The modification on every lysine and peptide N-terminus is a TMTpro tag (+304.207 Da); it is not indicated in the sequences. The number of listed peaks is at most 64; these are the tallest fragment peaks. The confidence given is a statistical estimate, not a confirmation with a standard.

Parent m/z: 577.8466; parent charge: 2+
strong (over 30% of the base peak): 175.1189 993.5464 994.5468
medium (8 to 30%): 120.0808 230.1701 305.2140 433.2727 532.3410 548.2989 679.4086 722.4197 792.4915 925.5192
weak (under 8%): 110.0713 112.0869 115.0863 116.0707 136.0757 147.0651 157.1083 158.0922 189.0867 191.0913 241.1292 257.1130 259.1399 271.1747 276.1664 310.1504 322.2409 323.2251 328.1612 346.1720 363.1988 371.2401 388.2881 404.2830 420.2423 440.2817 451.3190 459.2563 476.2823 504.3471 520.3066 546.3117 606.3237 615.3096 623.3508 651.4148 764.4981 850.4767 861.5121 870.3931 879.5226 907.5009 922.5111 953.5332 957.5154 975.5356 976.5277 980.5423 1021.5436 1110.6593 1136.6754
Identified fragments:
- y1, 175.1189
- y2, 276.1664
- y3, 363.1988
- y4, 476.2823
- y5, 623.3508
- y6, 722.4197
- b1, 433.2727
- b2, 532.3410
- b3, 679.4086
- b4, 792.4915
- b5, 879.5226
- y1-H2O, 157.1083
- y1-NH3, 158.0922
- y2-NH3, 259.1399
- y3-NH3, 346.1720
- y4-NH3, 459.2563
- y5-NH3, 606.3237
- b5-H2O, 861.5121
- a2, 504.3471
- a3, 651.4148
- a4, 764.4981
- Imm-R-NH3, 112.0869
- Imm-F, 120.0808
- whole tag, 305.2140
Top hit: QVFLSTR (confidence 99%)
Modifications: only the fixed ones
Formula: C46[13C]7H88N12[15N]2O14
Theoretical neutral mass: 1153.6780 Da
Precursor mass error: +0.6 ppm
Observed mass: 1153.679 Da
Stretches of unproven order: none

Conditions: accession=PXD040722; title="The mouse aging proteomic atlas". The sample analysed here came from Mus musculus. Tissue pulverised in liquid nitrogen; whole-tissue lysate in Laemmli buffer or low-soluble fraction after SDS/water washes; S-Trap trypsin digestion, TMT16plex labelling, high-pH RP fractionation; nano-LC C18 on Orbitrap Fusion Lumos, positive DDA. The sample: strain: C57BL/6J; genotype: wild type; mixed in run: ages 6, 15, 24 and 30 months. enzyme=trypsin. These spectra were measured on Orbitrap Fusion Lumos.